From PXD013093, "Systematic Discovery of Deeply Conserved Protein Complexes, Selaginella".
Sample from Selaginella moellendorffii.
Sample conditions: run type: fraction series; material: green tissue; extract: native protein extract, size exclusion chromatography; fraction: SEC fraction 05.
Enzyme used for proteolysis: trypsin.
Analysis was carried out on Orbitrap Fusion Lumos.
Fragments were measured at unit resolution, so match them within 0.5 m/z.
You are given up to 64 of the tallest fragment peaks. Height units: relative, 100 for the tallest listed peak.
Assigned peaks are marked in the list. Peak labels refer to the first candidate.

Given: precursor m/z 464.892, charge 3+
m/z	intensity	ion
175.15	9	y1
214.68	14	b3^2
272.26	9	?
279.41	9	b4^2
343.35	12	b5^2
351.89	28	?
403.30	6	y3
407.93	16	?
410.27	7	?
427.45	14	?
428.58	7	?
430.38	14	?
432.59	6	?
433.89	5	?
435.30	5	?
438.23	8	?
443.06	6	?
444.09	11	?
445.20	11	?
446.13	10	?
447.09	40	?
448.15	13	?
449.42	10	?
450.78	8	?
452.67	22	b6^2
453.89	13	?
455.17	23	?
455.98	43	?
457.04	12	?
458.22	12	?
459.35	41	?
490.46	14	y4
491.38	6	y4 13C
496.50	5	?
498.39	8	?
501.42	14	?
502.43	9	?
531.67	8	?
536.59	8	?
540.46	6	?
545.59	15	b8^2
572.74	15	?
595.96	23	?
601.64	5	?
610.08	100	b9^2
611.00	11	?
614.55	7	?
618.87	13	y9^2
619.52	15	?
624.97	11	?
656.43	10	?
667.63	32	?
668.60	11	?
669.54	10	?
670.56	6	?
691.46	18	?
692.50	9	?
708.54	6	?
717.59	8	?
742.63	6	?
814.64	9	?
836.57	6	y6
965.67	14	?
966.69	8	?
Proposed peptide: RRDEQW[Dioxidation]SVER
Conf.: 90%
Modifications: dioxidation on W6 | Formula: C56H89N21O21 | Observed mass: 1391.654 Da | Stretches of unproven order: R2-D3